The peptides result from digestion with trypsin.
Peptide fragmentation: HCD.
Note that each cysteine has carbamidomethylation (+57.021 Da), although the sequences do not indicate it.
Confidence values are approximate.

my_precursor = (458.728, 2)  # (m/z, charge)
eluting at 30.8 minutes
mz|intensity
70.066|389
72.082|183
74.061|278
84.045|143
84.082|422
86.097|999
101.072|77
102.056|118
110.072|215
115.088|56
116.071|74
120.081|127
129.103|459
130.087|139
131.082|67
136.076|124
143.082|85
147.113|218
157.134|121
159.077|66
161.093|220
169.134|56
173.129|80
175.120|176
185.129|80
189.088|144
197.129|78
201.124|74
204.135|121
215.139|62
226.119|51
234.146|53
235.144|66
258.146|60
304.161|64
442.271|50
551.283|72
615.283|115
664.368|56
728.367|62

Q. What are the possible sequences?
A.
- TSLSM[+15.9949]FSK	99%

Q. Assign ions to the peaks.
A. [(74.061, "a1"), (84.082, "imm. K-17"), (86.097, "imm. L/I"), (120.081, "imm. F"), (129.103, "y1-18"), (130.087, "y1-17"), (147.113, "y1"), (161.093, "a2"), (189.088, "b2"), (234.146, "y2"), (551.283, "y5-64"), (615.283, "y5"), (664.368, "y6-64"), (728.367, "y6")]

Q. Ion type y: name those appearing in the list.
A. y1, y2, y5 and y6.

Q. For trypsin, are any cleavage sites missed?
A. No site was missed.

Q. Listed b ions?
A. b2.